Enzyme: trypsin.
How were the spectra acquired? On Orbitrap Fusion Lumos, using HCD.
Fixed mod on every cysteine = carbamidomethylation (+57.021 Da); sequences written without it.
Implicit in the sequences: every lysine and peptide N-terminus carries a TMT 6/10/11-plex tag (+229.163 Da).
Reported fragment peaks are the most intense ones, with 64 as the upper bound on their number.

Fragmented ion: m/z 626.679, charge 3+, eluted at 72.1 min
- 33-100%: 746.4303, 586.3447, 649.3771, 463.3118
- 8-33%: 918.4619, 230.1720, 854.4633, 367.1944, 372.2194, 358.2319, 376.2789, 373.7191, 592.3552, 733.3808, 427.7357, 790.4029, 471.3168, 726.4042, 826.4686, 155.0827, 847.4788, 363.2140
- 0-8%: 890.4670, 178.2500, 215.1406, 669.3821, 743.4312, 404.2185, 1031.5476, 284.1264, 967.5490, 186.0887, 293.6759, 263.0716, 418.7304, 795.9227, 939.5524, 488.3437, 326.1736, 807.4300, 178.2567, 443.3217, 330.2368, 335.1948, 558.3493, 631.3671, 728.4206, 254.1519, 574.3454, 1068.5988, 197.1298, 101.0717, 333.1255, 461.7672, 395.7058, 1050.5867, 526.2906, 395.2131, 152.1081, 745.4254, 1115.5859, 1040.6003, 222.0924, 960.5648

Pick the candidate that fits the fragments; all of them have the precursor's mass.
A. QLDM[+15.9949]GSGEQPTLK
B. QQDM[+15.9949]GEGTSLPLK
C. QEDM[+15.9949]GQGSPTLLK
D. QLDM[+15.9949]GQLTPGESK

The answer is D. Matching b and y ions: 6 for A, 2 for B, 2 for C and 15 for D.

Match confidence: 0.99
Annotation:
immonium Q: 101.0717
internal PG: 155.0827
internal GQ: 186.0887
internal LT-H2O: 197.1298
internal LT: 215.1406
whole tag: 230.1720
internal DM[+15.9949]: 263.0716
internal PGE: 284.1264
a1: 330.2368
internal M[+15.9949]GQ: 333.1255
b1: 358.2319
y5^2: 373.7191
y1: 376.2789
a2: 443.3217
y2: 463.3118
b2: 471.3168
a3: 558.3493
y3-H2O: 574.3454
b3: 586.3447
y3: 592.3552
y4-H2O: 631.3671
y4: 649.3771
b4-CH4SO: 669.3821
b5-CH4SO: 726.4042
y5-H2O: 728.4206
b4: 733.3808
y5: 746.4303
b5: 790.4029
y6: 847.4788
b6-CH4SO: 854.4633
a6: 890.4670
b6: 918.4619
y7: 960.5648
b7-CH4SO: 967.5490
b7: 1031.5476
b8-CH4SO: 1068.5988